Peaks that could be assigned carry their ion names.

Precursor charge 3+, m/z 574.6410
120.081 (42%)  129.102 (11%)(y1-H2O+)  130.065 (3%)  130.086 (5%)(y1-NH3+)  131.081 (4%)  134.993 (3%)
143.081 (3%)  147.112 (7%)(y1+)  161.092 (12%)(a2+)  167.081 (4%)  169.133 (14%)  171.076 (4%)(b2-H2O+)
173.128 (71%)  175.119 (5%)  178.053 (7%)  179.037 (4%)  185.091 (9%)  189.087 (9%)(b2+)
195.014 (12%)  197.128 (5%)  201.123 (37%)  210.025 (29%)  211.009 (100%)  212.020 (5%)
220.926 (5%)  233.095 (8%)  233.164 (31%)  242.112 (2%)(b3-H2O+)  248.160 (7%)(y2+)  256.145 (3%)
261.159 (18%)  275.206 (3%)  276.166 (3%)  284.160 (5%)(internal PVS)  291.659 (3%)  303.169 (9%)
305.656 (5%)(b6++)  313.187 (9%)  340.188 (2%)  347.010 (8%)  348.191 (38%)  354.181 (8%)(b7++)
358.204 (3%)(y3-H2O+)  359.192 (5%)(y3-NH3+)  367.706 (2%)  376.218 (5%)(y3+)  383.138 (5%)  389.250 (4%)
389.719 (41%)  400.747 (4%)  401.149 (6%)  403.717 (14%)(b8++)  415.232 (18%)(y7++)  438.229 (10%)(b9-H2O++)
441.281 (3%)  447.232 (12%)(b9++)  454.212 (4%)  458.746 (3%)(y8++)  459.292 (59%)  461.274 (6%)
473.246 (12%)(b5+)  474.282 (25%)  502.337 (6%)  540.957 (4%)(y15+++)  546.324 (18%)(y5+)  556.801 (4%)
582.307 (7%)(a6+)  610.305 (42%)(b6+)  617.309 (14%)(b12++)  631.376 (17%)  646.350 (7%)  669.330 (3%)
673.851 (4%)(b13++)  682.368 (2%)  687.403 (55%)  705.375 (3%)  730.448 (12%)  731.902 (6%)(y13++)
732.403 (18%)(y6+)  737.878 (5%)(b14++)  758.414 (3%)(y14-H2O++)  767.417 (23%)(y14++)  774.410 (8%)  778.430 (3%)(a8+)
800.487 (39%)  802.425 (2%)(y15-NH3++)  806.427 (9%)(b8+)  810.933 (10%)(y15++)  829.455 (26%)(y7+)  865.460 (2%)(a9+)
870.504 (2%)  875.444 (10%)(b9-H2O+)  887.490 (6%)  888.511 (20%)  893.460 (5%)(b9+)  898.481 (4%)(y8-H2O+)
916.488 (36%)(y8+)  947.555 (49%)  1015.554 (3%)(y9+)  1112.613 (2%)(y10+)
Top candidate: TSAGRHPVSPWGLQTK (0.99)
Error: +0.2 ppm | Matched intensity: 32% | Bonds covered: 14 of 15 | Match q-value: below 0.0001 | Precursor neutral mass: 1720.901 Da | Order not fixed by the main ion series: G4-R5

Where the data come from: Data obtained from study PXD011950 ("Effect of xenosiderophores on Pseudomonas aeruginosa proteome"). Species: Pseudomonas aeruginosa PAO1. Experimental condition: strain: PAO1; material: cell lysate; medium: iron-starvation medium. enzyme=trypsin. The mass spectrometer used for acquisition was Q Exactive.